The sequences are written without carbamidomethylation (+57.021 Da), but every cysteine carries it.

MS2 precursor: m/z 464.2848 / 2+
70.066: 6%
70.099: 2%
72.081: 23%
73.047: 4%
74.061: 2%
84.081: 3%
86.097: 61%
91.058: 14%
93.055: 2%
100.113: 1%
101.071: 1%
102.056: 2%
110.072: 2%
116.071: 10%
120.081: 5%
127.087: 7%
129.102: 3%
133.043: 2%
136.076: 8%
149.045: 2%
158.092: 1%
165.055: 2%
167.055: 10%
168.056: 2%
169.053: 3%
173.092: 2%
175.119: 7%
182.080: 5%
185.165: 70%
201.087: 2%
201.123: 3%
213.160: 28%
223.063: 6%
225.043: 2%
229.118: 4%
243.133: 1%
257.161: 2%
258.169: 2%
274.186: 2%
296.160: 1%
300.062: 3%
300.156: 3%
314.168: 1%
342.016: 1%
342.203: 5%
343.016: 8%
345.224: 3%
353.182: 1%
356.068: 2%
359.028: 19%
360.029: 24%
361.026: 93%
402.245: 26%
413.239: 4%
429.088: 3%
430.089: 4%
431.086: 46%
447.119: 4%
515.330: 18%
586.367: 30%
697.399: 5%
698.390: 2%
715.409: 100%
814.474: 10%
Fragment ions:
- 175.119: y1
- 274.186: y2
- 345.224: y3
- 402.245: y4
- 515.330: y5
- 258.169: y5++
- 586.367: y6
- 715.409: y7
- 814.474: y8
- 213.160: b2
- 342.203: b3
- 413.239: b4
- 158.092: y1-NH3
- 257.161: y2-NH3
- 697.399: y7-H2O
- 185.165: a2
- 173.092: int EA-CO
- 201.087: int EA
- 201.123: int VE-CO
- 229.118: int VE
- 296.160: int EAL-H2O
- 300.156: int VEA
- 314.168: int EAL
- 72.081: imm V
- 86.097: imm L/I
- 102.056: imm E
Proposed peptide: LVEALGAVR, 99%
Modifications: none | Formula: C41H74N12O12 | Calculated mass: 926.5549 Da | Mass error: +0.1 ppm | Observed mass: 926.555 Da | Residues the ladder does not order: none

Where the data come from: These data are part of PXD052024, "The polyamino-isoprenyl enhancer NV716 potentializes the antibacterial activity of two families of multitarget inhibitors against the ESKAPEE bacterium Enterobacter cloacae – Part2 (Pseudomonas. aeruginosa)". The biological source of the sample is Pseudomonas aeruginosa BWHPSA046. Target proteins of the cyclophostin/cyclipostin analog inhibitor probe CyC32yne were captured from a total lysate of Pseudomonas aeruginosa PAO1 by click-chemistry activity-based protein profiling. Probe-treated lysate was compared with a DMSO control lysate by label-free proteomics. Sample conditions: strain: PAO1; material: total cell lysate; extract: streptavidin enrichment of desthiobiotin-clicked proteins. Digested with trypsin. Instrument = Q Exactive Plus. Fragment m/z values are singly charged equivalents where a charge could be assigned, and as recorded otherwise.